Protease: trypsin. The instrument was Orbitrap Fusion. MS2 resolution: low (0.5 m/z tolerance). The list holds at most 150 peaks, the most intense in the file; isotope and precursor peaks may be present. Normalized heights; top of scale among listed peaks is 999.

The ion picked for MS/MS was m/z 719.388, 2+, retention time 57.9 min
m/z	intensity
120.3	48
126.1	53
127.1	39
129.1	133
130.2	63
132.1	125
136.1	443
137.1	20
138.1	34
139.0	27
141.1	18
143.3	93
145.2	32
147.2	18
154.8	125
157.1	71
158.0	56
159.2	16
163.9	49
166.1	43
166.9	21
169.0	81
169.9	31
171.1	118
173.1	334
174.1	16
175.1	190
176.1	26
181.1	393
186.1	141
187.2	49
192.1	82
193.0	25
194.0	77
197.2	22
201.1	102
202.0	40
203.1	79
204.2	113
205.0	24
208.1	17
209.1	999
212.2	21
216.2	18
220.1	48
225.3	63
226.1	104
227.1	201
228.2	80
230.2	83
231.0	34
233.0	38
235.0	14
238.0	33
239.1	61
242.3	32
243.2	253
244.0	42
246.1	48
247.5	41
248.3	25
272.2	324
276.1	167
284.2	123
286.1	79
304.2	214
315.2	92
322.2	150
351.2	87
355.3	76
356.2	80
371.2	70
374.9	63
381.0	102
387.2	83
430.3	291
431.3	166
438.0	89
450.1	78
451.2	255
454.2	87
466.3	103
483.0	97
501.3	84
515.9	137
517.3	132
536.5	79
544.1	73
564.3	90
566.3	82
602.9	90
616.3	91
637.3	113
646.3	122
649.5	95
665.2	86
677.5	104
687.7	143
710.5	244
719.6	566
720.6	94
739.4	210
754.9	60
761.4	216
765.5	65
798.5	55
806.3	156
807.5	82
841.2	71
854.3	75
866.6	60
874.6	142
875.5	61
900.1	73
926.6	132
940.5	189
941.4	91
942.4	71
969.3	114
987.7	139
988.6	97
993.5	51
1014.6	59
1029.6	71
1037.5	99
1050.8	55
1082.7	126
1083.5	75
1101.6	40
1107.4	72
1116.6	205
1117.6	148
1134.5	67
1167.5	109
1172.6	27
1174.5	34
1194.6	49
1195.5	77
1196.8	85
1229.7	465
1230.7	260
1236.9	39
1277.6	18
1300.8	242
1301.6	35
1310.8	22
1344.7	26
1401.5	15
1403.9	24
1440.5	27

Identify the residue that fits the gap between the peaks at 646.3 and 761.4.
Gap 115.1: aspartate (D), residue mass 115.0.

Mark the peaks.
209.1,b2
1229.7,y10
181.1,a2
1230.7,y10 13C
451.2,b4
710.5,precursor-H2O++
1300.8,y11
761.4,y6
304.2,b3-H2O
1116.6,y9
175.1,y1
276.1,y2
322.2,b3
1117.6,y9 13C
987.7,y8
517.3,y4
646.3,y5
677.5,b6
988.6,y8 13C
649.5,a6
564.3,b5
438.0,y7++
387.2,y3-NH3
157.1,y1-H2O

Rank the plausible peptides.
HALELIDEIQTR
Posterior probability: 0.99

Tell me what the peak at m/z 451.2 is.
The signal at m/z 451.2 is annotated b4: the first 4 residues (HALE), charge 1+.

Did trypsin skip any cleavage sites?
The peptide contains none.

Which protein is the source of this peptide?
Peptide chain release factor 3 (prfC, I7F834), residues 174 to 185.

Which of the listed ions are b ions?
b2, b3, b4, b5 and b6.